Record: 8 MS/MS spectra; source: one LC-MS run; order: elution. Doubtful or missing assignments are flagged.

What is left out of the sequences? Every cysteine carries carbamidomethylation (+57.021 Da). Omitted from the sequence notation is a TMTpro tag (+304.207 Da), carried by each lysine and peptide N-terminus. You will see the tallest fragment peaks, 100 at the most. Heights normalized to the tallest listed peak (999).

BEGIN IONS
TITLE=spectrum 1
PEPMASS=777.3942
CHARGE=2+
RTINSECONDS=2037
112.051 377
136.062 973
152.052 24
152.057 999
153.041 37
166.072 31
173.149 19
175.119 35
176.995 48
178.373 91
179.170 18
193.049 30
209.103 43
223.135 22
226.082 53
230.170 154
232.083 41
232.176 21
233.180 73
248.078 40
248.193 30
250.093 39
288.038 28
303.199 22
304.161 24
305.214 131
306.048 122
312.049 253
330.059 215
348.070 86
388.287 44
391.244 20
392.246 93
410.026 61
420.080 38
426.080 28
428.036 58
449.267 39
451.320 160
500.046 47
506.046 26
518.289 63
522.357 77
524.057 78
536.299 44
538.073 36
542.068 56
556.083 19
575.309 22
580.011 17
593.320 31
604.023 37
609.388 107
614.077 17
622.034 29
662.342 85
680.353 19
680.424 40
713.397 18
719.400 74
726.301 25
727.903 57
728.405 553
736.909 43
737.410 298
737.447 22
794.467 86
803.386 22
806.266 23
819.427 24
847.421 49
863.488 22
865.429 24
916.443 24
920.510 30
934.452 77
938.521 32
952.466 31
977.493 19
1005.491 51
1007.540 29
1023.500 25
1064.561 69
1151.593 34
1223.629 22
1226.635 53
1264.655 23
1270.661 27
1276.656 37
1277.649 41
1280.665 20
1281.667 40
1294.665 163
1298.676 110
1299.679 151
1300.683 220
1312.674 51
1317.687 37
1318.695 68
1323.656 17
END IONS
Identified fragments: y1+ +K at 451.320, y2+ +A at 522.357, y3+ +S at 609.388, y4+ +A at 680.424, y5+ +G at 737.447, y6+ +G at 794.467, b1+ +S at 392.246, b2+ +G at 449.267, b3+ +S at 536.299, b4+ +G at 593.320, y7-H3PO4+ at 863.488, y8-H3PO4+ at 920.510, y9-H3PO4+ at 1007.540, y10-H3PO4+ at 1064.561, b3-H2O+ at 518.289, b4-H2O+ at 575.309, b5-H3PO4+ at 662.342, b8-H3PO4+ at 847.421, b9-H3PO4+ at 934.452, b10-H3PO4+ at 1005.491, precursor-H3PO4++ at 728.405, cleaved tag at 305.214
Peptide call: SGSGS[Phospho]GGASAK
Posterior probability: 0.98
PTMs: phosphorylation on S5
Elemental formula: C48[13C]14H107N14[15N]4O25P
Matched intensity: 23%
Bonds covered: 10 of 10
Source protein: Serine/threonine-protein kinase WNK1 (Wnk1, P83741)
Observed mass: 1552.774 Da

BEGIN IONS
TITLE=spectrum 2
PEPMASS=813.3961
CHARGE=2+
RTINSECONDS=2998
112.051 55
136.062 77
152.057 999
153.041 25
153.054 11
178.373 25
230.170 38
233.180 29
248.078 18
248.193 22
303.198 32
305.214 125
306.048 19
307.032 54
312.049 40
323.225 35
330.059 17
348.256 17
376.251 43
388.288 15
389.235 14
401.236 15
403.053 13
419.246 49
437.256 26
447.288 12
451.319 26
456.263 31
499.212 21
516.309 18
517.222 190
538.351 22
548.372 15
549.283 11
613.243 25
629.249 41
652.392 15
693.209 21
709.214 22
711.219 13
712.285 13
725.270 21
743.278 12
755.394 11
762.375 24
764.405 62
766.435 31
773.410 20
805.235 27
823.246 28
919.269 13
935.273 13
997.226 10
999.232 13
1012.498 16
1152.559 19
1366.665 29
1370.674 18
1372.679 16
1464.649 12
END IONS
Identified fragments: y1+ +K at 451.319, y2+ +S at 538.351, y3+ +N at 652.392, y4+ +N at 766.435, y6+ +MD at 1012.498, b1+ +A at 376.251, b2+ +A at 447.288, y8-H3PO4+ at 1152.559, b3-H3PO4+ at 516.309, b5-H3PO4+ at 762.375, a1+ at 348.256, precursor-H3PO4++ at 764.405, cleaved tag at 305.214
Peptide call: AAS[Phospho]MDNNSK
Posterior probability: 0.90
PTMs: phosphorylation on S3
Elemental formula: C51[13C]14H111N14[15N]4O25PS
Matched intensity: 16%
Bonds covered: 7 of 8
Source protein: Forkhead box protein O1 (Foxo1, Q9R1E0)
Observed mass: 1624.778 Da

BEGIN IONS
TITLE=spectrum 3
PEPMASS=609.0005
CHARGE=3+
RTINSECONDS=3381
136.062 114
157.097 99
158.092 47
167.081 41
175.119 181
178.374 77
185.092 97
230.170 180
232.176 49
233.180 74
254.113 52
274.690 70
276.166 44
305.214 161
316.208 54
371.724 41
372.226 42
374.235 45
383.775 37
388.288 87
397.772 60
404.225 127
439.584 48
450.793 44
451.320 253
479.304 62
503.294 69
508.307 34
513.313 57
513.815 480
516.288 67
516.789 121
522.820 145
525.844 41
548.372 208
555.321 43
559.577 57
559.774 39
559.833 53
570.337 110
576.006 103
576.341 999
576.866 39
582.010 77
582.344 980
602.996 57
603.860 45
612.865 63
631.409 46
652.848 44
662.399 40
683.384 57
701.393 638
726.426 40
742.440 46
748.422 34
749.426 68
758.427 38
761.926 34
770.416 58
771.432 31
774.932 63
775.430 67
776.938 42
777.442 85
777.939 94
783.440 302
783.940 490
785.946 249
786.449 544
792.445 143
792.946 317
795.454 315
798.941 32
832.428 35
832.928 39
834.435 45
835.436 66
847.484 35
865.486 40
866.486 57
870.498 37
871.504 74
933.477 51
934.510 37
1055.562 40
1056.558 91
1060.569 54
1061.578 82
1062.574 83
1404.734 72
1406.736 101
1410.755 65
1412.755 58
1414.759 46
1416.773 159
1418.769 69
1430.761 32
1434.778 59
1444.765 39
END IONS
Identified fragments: y1+ +R at 175.119, y2+ +T at 276.166, y3+ +Q at 404.225, y4+ +V at 503.294, y6+ +PT at 701.393, b2++ +GK at 397.772, b3++ +Y at 479.304, y1-NH3+ at 158.092, y6-H2O+ at 683.384, y7-H3PO4+ at 770.416, y8-H3PO4+ at 933.477, b4-H3PO4++ at 513.815, b6-H3PO4++ at 612.865, b6-H2O++ at 652.848, b7-NH3+ at 1404.734, b7-H3PO4++ at 662.399, b8-H3PO4++ at 726.426, precursor-H3PO4+++ at 576.341, precursor-H2O+++ at 602.996, cleaved tag at 305.214
Peptide call: GKYS[Phospho]PTVQTR
Posterior probability: 0.98
PTMs: phosphorylation on S4
Elemental formula: C65[13C]14H132N17[15N]4O25P
Matched intensity: 29%
Bonds covered: 7 of 9
Source protein: Periplakin (Ppl, Q9R269)
Observed mass: 1823.980 Da

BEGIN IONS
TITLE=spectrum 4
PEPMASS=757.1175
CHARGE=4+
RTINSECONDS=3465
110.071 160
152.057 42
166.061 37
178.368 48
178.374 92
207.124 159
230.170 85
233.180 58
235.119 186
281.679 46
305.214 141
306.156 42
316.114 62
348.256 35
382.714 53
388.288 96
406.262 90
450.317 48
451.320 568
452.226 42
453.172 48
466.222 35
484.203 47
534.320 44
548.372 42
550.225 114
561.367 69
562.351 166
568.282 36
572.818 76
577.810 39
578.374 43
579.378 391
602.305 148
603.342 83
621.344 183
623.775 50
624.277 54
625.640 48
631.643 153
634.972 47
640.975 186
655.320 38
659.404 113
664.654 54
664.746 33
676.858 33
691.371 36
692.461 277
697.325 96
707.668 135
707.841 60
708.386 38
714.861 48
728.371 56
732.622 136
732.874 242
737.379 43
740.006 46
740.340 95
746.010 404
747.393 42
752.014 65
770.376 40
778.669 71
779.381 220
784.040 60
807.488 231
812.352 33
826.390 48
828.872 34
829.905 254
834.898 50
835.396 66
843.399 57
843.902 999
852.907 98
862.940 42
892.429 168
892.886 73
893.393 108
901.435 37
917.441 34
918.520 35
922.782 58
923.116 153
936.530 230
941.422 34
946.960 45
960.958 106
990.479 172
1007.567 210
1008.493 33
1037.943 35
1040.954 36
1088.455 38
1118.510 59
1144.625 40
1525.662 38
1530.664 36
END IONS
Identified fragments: y1+ +K at 451.320, y2+ +Q at 579.378, y3+ +L at 692.461, y4+ +D at 807.488, y5+ +E at 936.530, y6+ +A at 1007.567, y7+ +H at 1144.625, y7++ at 572.818, y8++ +P at 621.344, y12++ at 862.940, b1+ +T at 406.262, b2+ +Q at 534.320, b7+ at 1088.455, b13++ at 892.886, b14++ +P at 941.422, b18+++ at 778.669, y2-H2O+ at 561.367, y2-NH3+ at 562.351, y2-NH3++ at 281.679, y5-H2O+ at 918.520, y9-H2O++ at 676.858, b3-H3PO4+ at 603.342, b5-H3PO4+ at 747.393, b7-H3PO4+ at 990.479, b9-H3PO4++ at 602.305, b11-H3PO4++ at 714.861, b12-H3PO4++ at 779.381, b13-H3PO4++ at 843.902, b14-H3PO4++ at 892.429, b15-H3PO4++ at 960.958, b18-H3PO4++ at 1118.510, precursor-H3PO4++++ at 732.622, int(PH-CO) at 207.124, int(PH) at 235.119, int(PHA) at 306.156, int(AED) at 316.114, int(HAED) at 453.172, int(PQEE) at 484.203, int(PHAED) at 550.225, immonium H at 110.071, cleaved tag at 305.214, precursor-H3PO4++++ isotope at 732.874, b13++ isotope at 893.393
Peptide call: TQS[Phospho]SGQDGRPQEEPHAEDLQK
Posterior probability: 0.75
Other contenders: TQSS[Phospho]GQDGRPQEEPHAEDLQK [0.20]
Source protein: Phosphatidylinositol 4-phosphate 5-kinase type-1 gamma (Pip5k1c, O70161)
Observed mass: 3024.441 Da

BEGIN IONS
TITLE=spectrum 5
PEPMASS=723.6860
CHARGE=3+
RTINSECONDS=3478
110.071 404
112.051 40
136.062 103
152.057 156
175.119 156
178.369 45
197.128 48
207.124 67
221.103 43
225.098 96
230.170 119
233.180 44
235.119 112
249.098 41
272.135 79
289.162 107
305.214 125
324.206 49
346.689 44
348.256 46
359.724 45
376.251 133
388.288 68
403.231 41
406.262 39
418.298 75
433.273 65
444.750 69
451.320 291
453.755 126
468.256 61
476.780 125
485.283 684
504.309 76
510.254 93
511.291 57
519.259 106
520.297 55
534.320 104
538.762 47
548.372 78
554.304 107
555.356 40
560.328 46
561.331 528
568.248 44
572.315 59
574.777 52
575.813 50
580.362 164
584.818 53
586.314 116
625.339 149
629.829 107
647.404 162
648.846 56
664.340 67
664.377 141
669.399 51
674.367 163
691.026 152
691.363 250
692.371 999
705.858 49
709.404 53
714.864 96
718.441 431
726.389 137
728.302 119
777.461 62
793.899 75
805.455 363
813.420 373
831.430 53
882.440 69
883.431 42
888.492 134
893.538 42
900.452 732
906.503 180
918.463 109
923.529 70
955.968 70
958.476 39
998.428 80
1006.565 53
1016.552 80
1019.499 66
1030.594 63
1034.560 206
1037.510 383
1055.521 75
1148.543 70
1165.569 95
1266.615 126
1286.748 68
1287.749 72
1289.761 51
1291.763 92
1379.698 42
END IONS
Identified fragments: y1+ +R at 175.119, y2+ +N at 289.162, y4+ +PV at 485.283, y9+ at 998.428, y10++ +H at 568.248, b1+ +A at 376.251, b2+ +G at 433.273, b3+ +A at 504.309, b4+ +G at 561.331, b5+ +M at 692.371, b6+ +I at 805.455, b7+ +T at 906.503, b8+ +Q at 1034.560, b9++ +H at 586.314, b10++ +S at 629.829, y2-NH3+ at 272.135, y4-NH3+ at 468.256, y5-H3PO4+ at 554.304, y6-H3PO4+ at 625.339, y7-H3PO4+ at 726.389, y8-H3PO4+ at 813.420, y9-H3PO4+ at 900.452, y10-H3PO4+ at 1037.510, y10-H3PO4++ at 519.259, y11-H3PO4+ at 1165.569, y12-H3PO4+ at 1266.615, y13-H3PO4+ at 1379.698, b5-H2O+ at 674.367, b7-H2O+ at 888.492, b8-H2O+ at 1016.552, b11-H2O++ at 664.340, b12-H2O++ at 714.864, b14-H3PO4++ at 793.899, a1+ at 348.256, a5+ at 664.377, a6+ at 777.461, a8+ at 1006.565, precursor-H3PO4+++ at 691.026, int(PV) at 197.128, int(HS) at 225.098, immonium H at 110.071, cleaved tag at 305.214, precursor-H3PO4+++ isotope at 691.363
Peptide call: AGAGMITQHSSTAS[Phospho]PVNR
Posterior probability: 0.80
Other contenders: AGAGMITQHSST[Phospho]ASPVNR [0.15]
Source protein: SAFB-like transcription modulator (Sltm, Q8CH25)
Observed mass: 2168.036 Da

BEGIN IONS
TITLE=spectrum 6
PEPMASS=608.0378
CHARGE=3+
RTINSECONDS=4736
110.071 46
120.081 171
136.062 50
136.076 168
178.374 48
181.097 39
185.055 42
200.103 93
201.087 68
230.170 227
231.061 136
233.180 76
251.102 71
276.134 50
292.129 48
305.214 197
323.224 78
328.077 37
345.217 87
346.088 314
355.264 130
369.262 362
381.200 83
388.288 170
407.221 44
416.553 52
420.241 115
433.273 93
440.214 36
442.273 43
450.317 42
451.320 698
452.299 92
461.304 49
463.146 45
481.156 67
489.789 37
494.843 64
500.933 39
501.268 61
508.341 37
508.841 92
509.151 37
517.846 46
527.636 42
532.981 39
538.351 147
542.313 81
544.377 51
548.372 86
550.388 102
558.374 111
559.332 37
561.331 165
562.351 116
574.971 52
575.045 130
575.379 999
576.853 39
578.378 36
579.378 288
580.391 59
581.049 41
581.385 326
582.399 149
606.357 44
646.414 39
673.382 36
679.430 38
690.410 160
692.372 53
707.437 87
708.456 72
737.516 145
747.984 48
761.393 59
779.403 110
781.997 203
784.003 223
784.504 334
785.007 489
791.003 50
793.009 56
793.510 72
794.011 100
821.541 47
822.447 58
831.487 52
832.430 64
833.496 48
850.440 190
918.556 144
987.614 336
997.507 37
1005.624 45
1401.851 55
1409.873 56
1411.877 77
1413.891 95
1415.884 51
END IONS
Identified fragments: y1+ +K at 451.320, y2+ +S at 538.351, y4+ +VA at 708.456, y5+ +L at 821.541, b1+ +K at 737.516, b1++ at 369.262, y7-H3PO4+ at 987.614, b3-H3PO4++ at 452.299, b4-H3PO4++ at 508.841, b5-H3PO4++ at 558.374, precursor-H3PO4+++ at 575.379, cleaved tag at 305.214
Peptide call: KPS[Phospho]LVASK
Posterior probability: 0.85
Other contenders: none of these [0.15]
PTMs: phosphorylation on S3
Elemental formula: C61[13C]21H144N13[15N]6O23P
Matched intensity: 29%
Bonds covered: 5 of 7
Source protein: cAMP-regulated phosphoprotein 19 (Arpp19, P56212)
Observed mass: 1821.092 Da

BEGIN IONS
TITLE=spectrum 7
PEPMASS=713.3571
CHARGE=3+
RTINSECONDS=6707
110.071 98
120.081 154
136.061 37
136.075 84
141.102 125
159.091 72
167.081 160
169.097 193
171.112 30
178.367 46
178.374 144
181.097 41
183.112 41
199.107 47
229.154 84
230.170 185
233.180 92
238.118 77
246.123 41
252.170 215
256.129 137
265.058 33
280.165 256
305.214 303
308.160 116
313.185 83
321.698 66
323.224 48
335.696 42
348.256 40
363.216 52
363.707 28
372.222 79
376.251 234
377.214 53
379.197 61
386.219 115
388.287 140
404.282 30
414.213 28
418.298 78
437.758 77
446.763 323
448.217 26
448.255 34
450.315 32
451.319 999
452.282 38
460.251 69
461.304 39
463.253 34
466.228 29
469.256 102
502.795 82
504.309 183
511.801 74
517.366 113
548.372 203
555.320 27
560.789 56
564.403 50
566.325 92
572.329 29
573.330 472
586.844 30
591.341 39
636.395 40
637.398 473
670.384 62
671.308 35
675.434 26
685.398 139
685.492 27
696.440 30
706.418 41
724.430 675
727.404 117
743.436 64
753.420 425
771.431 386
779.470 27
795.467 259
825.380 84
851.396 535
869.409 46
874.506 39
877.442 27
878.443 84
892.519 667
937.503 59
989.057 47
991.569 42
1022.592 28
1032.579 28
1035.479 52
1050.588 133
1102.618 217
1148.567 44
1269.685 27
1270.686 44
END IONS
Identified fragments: y1+ +K at 451.319, y2+ +W at 637.398, y3+ +S at 724.430, y4+ +A at 795.467, y5+ +P at 892.519, y5++ at 446.763, b1+ +A at 376.251, b2+ +Q at 504.309, b3+ +S[Phospho] at 671.308, b5+ +PT at 869.409, y3-H2O+ at 706.418, y5-H2O+ at 874.506, y5-H2O++ at 437.758, y10-H3PO4++ at 685.398, b3-H3PO4+ at 573.330, b4-H3PO4+ at 670.384, b5-H3PO4+ at 771.431, b5-H2O+ at 851.396, b7-H3PO4+ at 1035.479, b8-H3PO4+ at 1148.567, a1+ at 348.256, int(PA-CO) at 141.102, int(PA) at 169.097, int(PT-CO) at 171.112, int(PT-H2O) at 181.097, int(PT) at 199.107, int(PAS-H2O) at 238.118, int(PAS) at 256.129, int(S[Phospho]P) at 265.058, immonium W at 159.091, cleaved tag at 305.214
Peptide call: AQS[Phospho]PTPS[Phospho]LPASWK
Posterior probability: 0.99
PTMs: phosphorylation on S3 and phosphorylation on S7
Elemental formula: C78[13C]14H148N18[15N]4O31P2
Matched intensity: 56%
Bonds covered: 9 of 12
Source protein: Synaptopodin-2 (Synpo2, Q91YE8)
Observed mass: 2137.049 Da

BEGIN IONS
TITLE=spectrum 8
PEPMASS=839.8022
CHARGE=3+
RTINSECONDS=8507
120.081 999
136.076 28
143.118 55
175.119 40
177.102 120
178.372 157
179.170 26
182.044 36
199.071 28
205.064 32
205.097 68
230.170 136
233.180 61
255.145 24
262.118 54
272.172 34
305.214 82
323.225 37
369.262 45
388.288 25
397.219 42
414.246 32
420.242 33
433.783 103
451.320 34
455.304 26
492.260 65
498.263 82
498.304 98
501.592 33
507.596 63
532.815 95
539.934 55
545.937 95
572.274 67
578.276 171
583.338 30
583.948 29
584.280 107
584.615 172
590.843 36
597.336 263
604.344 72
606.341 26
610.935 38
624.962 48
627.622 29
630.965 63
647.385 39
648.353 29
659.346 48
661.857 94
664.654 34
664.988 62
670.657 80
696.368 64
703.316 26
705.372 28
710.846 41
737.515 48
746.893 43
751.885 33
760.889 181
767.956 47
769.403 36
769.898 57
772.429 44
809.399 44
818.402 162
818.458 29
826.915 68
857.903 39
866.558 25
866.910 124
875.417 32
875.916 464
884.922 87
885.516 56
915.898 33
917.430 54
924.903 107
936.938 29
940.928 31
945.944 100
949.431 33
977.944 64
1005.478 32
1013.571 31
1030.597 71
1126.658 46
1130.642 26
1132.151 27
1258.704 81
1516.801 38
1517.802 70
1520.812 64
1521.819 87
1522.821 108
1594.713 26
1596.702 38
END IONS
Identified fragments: y1+ +R at 175.119, y4+ +PAA at 414.246, y7+ +SGT at 659.346, y8+ +L at 772.429, y9+ +L at 885.516, y10+ +Q at 1013.571, y11+ +L at 1126.658, b7++ at 696.368, y4-NH3+ at 397.219, y5-NH3+ at 498.263, b6-H3PO4++ at 590.843, b7-H3PO4++ at 647.385, b9-H3PO4++ at 767.956, cleaved tag at 305.214
Peptide call: SKSEAS[Phospho]LLQLLSGTPAAR
Posterior probability: 0.60
Other contenders: SKS[Phospho]EASLLQLLSGTPAAR [0.15]; S[Phospho]KSEASLLQLLSGTPAAR [0.15]
Source protein: Pleckstrin homology domain-containing family G member 5 (Plekhg5, Q66T02)
Observed mass: 2516.385 Da

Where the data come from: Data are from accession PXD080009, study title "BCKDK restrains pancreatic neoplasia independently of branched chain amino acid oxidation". Material from Mus musculus was analysed. Mouse pancreas tissue from a KRAS G12D PanIN model was analysed to study the role of BCKDK and BCKDH complex loss in pancreatic neoplasia. Phosphopeptides were enriched and quantified with TMT 16-plex labelling. The proteins had been digested by trypsin. Instrument used: Orbitrap Fusion Lumos. Fragmentation used: HCD.